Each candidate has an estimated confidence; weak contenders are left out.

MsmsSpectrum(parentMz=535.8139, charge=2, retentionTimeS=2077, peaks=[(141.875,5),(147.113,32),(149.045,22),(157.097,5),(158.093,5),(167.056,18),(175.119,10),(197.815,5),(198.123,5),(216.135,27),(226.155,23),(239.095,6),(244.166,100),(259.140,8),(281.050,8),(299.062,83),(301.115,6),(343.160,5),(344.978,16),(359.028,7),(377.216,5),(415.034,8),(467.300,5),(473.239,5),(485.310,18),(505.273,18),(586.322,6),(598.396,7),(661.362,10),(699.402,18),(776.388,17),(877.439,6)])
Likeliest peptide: GVSKIIGGDPK - confident, 99%
Formula: C47H83N13O15 | Calculated mass: 1069.6132 Da | Precursor error: +0.1 ppm | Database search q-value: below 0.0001 | Protein's organism: Equus caballus
Peak labels:
244.166 → y2
147.113 → y1
216.135 → a3
226.155 → y2-18
699.402 → y7
485.310 → b5
598.396 → b6
586.322 → y6
157.097 → b2
473.239 → y5
467.300 → b5-18
343.160 → IGGD internal

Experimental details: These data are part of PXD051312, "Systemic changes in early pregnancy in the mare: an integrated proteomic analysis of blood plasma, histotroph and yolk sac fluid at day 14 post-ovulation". The sample was obtained from Equus caballus. Proteins were cut into peptides with trypsin. Fragmented using HCD.